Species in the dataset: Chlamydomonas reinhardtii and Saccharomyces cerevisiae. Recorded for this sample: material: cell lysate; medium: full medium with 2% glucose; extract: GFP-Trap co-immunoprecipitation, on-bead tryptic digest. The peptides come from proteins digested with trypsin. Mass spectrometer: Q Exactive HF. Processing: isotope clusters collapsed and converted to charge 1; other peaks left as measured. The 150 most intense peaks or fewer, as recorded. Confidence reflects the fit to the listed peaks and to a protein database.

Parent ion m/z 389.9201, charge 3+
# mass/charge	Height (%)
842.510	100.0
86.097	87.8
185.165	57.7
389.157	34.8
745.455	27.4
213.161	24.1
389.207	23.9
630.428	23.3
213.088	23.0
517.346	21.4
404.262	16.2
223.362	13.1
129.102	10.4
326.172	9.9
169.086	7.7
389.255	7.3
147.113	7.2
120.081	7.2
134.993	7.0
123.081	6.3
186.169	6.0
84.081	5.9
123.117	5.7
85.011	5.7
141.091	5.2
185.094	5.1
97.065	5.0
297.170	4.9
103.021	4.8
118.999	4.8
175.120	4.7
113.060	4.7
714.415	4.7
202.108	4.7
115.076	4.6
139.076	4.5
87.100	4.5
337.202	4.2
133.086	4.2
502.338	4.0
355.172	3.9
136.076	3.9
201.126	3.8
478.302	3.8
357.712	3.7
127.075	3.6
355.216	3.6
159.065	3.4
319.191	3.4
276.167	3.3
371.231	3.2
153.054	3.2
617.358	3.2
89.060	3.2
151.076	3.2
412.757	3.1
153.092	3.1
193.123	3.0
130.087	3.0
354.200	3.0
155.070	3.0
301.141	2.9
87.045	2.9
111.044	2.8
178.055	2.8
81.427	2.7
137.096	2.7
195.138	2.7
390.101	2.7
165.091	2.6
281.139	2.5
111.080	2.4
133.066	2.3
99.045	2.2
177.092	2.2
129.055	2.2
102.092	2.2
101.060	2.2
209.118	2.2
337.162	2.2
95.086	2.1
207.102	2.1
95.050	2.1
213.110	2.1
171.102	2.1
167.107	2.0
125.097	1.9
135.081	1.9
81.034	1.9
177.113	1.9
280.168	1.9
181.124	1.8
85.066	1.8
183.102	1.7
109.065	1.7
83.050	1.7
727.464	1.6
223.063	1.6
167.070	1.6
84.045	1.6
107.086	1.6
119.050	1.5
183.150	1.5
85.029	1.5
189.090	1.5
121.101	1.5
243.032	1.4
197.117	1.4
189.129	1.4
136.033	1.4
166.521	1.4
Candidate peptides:
* LVIPDILTRK, 0.99
Calculated monoisotopic mass: 1166.7387 Da
Precursor neutral mass: 1166.738 Da
Residues the ladder does not order: L1-V2, T8-R9
Ions assigned:
| m/z | ion |
|---|---|
| 842.510 | y7 |
| 86.097 | immonium L/I |
| 185.165 | a2 |
| 745.455 | y6 |
| 213.161 | b2 |
| 630.428 | y5 |
| 213.088 | int(PD) |
| 517.346 | y4 |
| 404.262 | y3 |
| 129.102 | y1-H2O |
| 326.172 | int(IPD) |
| 147.113 | y1 |
| 186.169 | a2+i |
| 84.081 | immonium K-NH3 |
| 185.094 | int(PD-CO) |
| 87.100 | immonium L/I+i |
| 478.302 | y8(2+) |
| 412.757 | y7-H2O(2+) |
| 130.087 | y1-NH3 |